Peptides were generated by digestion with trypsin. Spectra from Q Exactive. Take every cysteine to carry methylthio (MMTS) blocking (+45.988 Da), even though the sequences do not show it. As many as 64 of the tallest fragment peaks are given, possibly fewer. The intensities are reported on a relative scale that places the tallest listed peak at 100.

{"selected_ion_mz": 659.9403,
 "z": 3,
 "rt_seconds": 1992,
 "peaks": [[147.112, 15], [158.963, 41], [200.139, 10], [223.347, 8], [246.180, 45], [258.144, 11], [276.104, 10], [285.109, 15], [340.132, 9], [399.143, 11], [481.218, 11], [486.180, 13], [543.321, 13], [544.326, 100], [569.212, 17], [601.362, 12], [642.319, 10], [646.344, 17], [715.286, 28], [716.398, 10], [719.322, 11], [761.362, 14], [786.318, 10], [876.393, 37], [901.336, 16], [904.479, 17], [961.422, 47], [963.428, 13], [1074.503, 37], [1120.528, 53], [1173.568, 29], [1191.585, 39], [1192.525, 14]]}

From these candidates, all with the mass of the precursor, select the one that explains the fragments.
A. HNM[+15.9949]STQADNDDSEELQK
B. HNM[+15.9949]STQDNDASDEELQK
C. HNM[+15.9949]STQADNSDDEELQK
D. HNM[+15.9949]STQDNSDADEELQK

C
In terms of matched b and y ions, the counts are 8 for A, 6 for B, 10 for C and 6 for D.

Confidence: secure
Peaks accounted for: 876.393 is y7 | 715.286 is b6 | 646.344 is y5 | 569.212 is b5-H2O | 901.336 is b8 | 285.109 is b5-H2O^2 | 147.112 is y1 | 761.362 is y6 | 486.180 is b4 | 963.428 is y8 | 399.143 is b3 | 258.144 is y2-NH3 | 786.318 is b7
Probable second peptide in the scan: KASETSDQNIVK (2+), giving 200.139 is b2 | 246.180 is y2 | 601.362 is y5 | 719.322 is b7 | 961.422 is b9 | 1074.503 is b10 | 1173.568 is b11 | 1191.585 is y11